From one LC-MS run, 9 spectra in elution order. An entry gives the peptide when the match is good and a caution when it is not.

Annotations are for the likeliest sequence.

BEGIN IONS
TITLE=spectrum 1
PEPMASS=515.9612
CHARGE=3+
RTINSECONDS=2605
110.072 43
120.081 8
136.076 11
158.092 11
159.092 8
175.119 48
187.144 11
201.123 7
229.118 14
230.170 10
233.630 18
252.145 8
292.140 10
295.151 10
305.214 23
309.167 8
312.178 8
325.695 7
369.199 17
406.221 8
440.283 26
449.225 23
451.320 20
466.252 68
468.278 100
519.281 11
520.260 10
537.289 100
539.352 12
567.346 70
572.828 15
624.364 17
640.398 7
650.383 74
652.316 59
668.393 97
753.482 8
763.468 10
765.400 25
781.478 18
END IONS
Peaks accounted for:
- H immonium, 110.072
- Y immonium, 136.076
- y1-NH3+, 158.092
- y1+, 175.119
- int(VT), 201.123
- int(ID), 229.118
- y4++, 233.630
- int(PGH), 292.140
- y2-NH3+, 295.151
- intact tag, 305.214
- y2+, 312.178
- y3+, 369.199
- a1+, 440.283
- y4-NH3+, 449.225
- y4+, 466.252
- b1+, 468.278
- y5-NH3+, 520.260
- y5+, 537.289
- a2+, 539.352
- b2+, 567.346
- a3+, 640.398
- b3-H2O+, 650.383
- y6+, 652.316
- b3+, 668.393
- a4+, 753.482
- b4-H2O+, 763.468
- y7+, 765.400
- b4+, 781.478
Likeliest peptide: [+304.2071]-YVTIIDAPGHR (99%)
Theoretical neutral mass: 1544.8636 Da
Error: -1.2 ppm

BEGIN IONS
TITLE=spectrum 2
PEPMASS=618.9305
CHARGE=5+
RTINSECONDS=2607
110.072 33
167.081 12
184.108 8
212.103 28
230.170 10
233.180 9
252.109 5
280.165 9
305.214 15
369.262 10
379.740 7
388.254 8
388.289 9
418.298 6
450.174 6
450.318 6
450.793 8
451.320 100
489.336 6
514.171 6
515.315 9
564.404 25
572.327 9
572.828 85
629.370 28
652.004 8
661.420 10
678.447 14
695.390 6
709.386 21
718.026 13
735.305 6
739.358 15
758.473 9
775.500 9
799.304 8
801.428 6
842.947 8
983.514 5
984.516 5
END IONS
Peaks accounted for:
- H immonium, 110.072
- int(PN-CO), 184.108
- int(PN), 212.103
- int(HN), 252.109
- intact tag, 305.214
- b1++, 369.262
- y4-NH3++, 379.740
- y4++, 388.254
- b2++, 450.793
- y1+, 451.320
- int(HNM[+15.9949]D), 514.171
- b3++, 515.315
- y2+, 564.404
- b4++, 572.828
- b5++, 629.370
- b11+++, 652.004
- y3-NH3+, 661.420
- y3+, 678.447
- b6++, 709.386
- b13+++, 739.358
- y4-NH3+, 758.473
- y4+, 775.500
- b8++, 801.428
- b9-H2O++, 842.947
Likeliest peptide: [+304.2071]-K[+304.2071]YEDIC[+57.0215]PSTHNM[+15.9949]DVPNIK[+304.2071] selected as M+1 (99%)
Theoretical neutral mass: 3088.6143 Da

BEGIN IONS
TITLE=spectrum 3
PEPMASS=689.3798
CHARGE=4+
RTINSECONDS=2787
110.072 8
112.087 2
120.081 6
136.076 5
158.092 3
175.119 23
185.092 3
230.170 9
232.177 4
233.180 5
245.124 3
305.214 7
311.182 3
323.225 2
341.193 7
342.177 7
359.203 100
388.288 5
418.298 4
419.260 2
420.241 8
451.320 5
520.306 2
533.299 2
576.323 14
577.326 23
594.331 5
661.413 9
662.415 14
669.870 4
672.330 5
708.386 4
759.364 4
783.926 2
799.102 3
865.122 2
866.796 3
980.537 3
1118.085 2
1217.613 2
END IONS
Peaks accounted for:
- R-NH3 immonium, 112.087
- F immonium, 120.081
- Y immonium, 136.076
- y1-NH3+, 158.092
- y1+, 175.119
- int(SP), 185.092
- y2-NH3+, 245.124
- intact tag, 305.214
- y3-H2O+, 341.193
- y3-NH3+, 342.177
- y3+, 359.203
- b1+, 420.241
- b5++, 594.331
- y9++, 669.870
- y6+, 672.330
- b7++, 708.386
- y7+, 759.364
- y11++, 783.926
- b13+++, 799.102
Likeliest peptide: [+304.2071]-DGK[+304.2071]YDLDFK[+304.2071]SPTDPSR selected as M+1 (90%)
Theoretical neutral mass: 2752.4853 Da
Source protein: Gamma-enolase (ENO2, P09104)
Protein's organism: Homo sapiens

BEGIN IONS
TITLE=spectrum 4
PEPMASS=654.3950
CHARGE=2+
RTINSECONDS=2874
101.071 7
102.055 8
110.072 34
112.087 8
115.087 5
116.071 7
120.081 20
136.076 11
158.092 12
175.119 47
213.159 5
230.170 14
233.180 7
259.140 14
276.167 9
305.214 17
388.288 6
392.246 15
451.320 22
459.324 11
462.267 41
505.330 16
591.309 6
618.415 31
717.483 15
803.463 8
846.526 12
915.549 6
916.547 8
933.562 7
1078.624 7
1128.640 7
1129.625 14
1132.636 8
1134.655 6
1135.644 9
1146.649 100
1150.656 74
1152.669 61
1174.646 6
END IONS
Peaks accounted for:
- E immonium, 102.055
- R-NH3 immonium, 112.087
- y1-NH3+, 158.092
- y1+, 175.119
- y2-NH3+, 259.140
- y2+, 276.167
- intact tag, 305.214
- b1+, 392.246
- y4+, 462.267
- b2+, 505.330
- y5+, 591.309
- b3+, 618.415
- b4+, 717.483
- y7+, 803.463
- b5+, 846.526
- b6-H2O+, 915.549
- y8+, 916.547
- b6+, 933.562
Likeliest peptide: [+304.2071]-SILVESVTR (99%)
Theoretical neutral mass: 1306.7781 Da
Error: -2.0 ppm
Source protein: Filamin-B (FLNB, O75369)
Protein's organism: Homo sapiens

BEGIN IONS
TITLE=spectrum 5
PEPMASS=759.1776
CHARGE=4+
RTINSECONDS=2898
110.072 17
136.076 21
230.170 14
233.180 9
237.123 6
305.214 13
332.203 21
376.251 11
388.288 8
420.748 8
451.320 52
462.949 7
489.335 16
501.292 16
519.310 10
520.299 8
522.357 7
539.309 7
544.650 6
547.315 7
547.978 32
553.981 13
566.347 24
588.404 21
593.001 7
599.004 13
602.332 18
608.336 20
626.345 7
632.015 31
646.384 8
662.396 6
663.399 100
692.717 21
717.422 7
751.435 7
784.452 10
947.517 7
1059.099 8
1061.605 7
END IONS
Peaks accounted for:
- H immonium, 110.072
- Y immonium, 136.076
- intact tag, 305.214
- y3++, 332.203
- b1+, 376.251
- b5++, 420.748
- y1+, 451.320
- b7+++, 462.949
- b2+, 489.335
- b8+++, 501.292
- b9+++, 520.299
- b10+++, 553.981
- y2+, 566.347
- b3+, 588.404
- b11+++, 608.336
- b12+++, 632.015
- y3+, 663.399
- b8++, 751.435
- b12++, 947.517
Likeliest peptide: [+304.2071]-AIVHDNK[+304.2071]DGTYAVTYIPDK[+304.2071] selected as M+1 (99%)
Theoretical neutral mass: 3031.6800 Da
Source protein: Filamin-B (FLNB, O75369)
Protein's organism: Homo sapiens

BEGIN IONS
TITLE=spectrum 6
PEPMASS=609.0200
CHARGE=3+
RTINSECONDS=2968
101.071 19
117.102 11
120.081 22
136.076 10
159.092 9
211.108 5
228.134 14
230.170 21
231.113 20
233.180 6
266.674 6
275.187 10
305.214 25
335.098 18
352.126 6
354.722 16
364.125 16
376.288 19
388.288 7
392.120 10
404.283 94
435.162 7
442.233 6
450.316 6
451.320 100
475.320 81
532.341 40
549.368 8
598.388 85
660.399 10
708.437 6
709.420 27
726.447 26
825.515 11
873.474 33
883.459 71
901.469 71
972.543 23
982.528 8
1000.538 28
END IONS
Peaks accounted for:
- Q immonium, 101.071
- F immonium, 120.081
- int(VQ), 228.134
- intact tag, 305.214
- a1+, 376.288
- b1+, 404.283
- y1+, 451.320
- b2+, 475.320
- b3+, 532.341
- y2+, 598.388
- b4+, 660.399
- y3-H2O+, 708.437
- y3-NH3+, 709.420
- y3+, 726.447
- y4+, 825.515
- a7+, 873.474
- b7-H2O+, 883.459
- b7+, 901.469
- a8+, 972.543
- b8-H2O+, 982.528
- b8+, 1000.538
Likeliest peptide: [+304.2071]-VAGQDGS[-18.0106]VVQFK[+304.2071] (50%) / [+304.2071]-VAGQD[-18.0106]GSVVQFK[+304.2071] (35%)
Positional isomers that this scan does not fully resolve.

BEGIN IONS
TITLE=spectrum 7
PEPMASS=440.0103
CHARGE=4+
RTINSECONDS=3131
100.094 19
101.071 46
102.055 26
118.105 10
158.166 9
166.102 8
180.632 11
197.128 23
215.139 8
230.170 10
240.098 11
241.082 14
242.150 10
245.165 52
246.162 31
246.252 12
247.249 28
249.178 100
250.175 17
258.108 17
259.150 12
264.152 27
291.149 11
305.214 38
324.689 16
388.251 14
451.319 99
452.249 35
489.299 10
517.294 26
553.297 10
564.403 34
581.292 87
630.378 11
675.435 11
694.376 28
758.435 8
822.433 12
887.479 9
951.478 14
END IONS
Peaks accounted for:
- Q immonium, 101.071
- E immonium, 102.055
- intact tag, 305.214
- y1+, 451.319
- b1+, 452.249
- b2-CH4SO+, 517.294
- a2+, 553.297
- y2+, 564.403
- b2+, 581.292
- b3-CH4SO+, 630.378
- y3-NH3+, 675.435
- b3+, 694.376
- b4-CH4SO+, 758.435
- b4+, 822.433
- b5-CH4SO+, 887.479
- b5+, 951.478
Likeliest peptide: [+304.2071]-M[+15.9949]ELQEIQLK[+304.2071] selected as M+1 (80%) / [+304.2071]-M[+15.9949]EIQEIQLK[+304.2071] selected as M+1 (15%)
These differ only by I and L, which have the same mass.

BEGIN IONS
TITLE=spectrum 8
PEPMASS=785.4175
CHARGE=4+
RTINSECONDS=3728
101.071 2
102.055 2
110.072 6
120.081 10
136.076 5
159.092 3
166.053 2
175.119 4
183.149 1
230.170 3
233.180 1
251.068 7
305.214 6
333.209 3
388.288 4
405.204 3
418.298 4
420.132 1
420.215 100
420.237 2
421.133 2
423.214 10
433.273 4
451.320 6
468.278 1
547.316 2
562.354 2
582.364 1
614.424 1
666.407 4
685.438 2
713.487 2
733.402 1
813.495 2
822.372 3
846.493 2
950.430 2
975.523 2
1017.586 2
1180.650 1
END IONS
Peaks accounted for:
- Q immonium, 101.071
- E immonium, 102.055
- F immonium, 120.081
- Y immonium, 136.076
- y1+, 175.119
- intact tag, 305.214
- b1+, 433.273
- b2+, 547.316
- y6+, 685.438
- y7+, 813.495
- b4+, 822.372
- b5+, 950.430
- y9+, 1017.586
- y10+, 1180.650
Likeliest peptide: [+304.2071]-QNC[+57.0215]DQFEK[+304.2071]LGEYGFQNALIVR selected as M+1 (90%)
Theoretical neutral mass: 3136.6261 Da
Source protein: Albumin (ALB, P02769)
Protein's organism: Bos taurus

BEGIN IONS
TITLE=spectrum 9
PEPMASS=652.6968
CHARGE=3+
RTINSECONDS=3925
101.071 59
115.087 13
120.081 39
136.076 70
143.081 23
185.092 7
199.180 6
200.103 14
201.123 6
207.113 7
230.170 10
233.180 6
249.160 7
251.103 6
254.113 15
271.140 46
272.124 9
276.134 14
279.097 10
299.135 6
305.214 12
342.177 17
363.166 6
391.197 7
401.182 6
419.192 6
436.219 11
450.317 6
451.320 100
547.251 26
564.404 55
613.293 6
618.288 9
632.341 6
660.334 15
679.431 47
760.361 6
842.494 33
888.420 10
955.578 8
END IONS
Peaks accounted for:
- Q immonium, 101.071
- a2+, 115.087
- F immonium, 120.081
- Y immonium, 136.076
- b2+, 143.081
- int(PS), 185.092
- int(AQ), 200.103
- int(YD-CO), 251.103
- b3-NH3+, 254.113
- b3+, 271.140
- int(PSS), 272.124
- int(FQ), 276.134
- int(YD), 279.097
- intact tag, 305.214
- b4+, 342.177
- int(SFQ), 363.166
- int(PSSF), 419.192
- y1+, 451.320
- int(PSSFQ), 547.251
- y2+, 564.404
- b7+, 613.293
- int(PSSFQL), 660.334
- y3+, 679.431
- b8+, 760.361
- y4+, 842.494
- b9+, 888.420
- y5+, 955.578
Likeliest peptide: AAQAPSSFQLLYDLK[+304.2071] (99%)
Theoretical neutral mass: 1955.0689 Da
Error: -0.2 ppm
Source protein: C-1-tetrahydrofolate synthase, cytoplasmic (MTHFD1, P11586)
Protein's organism: Homo sapiens

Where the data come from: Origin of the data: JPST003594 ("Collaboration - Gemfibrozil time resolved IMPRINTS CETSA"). Sample from Homo sapiens. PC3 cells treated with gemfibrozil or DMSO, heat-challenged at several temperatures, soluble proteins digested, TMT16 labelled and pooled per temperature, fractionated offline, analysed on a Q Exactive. Recorded for this sample: strain: PC3; fraction: 12. The digest was prepared with trypsin. The measurements used Q Exactive as the mass spectrometer and HCD for fragmentation.